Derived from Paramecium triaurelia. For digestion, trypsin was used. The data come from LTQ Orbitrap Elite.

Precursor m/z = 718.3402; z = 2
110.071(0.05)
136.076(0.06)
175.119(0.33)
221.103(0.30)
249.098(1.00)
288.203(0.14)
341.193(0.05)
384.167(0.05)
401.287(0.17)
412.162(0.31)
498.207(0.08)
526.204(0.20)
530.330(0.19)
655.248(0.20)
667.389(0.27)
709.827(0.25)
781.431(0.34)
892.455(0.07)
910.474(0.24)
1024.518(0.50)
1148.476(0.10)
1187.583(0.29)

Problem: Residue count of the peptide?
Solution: The peptide is 11 residues long.

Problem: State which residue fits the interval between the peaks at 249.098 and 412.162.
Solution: The interval measures 163.064 and matches tyrosine (Y), residue mass 163.063.

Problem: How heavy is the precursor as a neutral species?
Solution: 1434.666 Da, found by subtracting 1.00728 from the m/z and multiplying the difference by 2.

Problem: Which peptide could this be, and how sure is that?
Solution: [-17.0265]-QHYNENHELLR, probability 0.99

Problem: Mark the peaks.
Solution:
175.119,y1
288.203,y2
401.287,y3
530.330,y4
667.389,y5
781.431,y6
910.474,y7
1024.518,y8
1187.583,y9
249.098,b2
412.162,b3
526.204,b4
655.248,b5
1148.476,b9
221.103,a2
384.167,a3
498.207,a4
709.827,parent-NH3 2+
110.071,H immonium
136.076,Y immonium

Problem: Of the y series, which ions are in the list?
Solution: y1, y2, y3, y4, y5, y6, y7, y8 and y9.

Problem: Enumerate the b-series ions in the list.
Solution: b2, b3, b4, b5 and b9.

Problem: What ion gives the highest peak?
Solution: The peak at m/z 249.098 comes from b2, that is, the first 2 residues (QH), charge 1+.

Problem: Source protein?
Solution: EF-hand domain-containing protein (POCTA_138.1.T0270208, A0A8S1TP28, Paramecium octaurelia), residues 217 to 227; number of other genes with the same peptide: 16.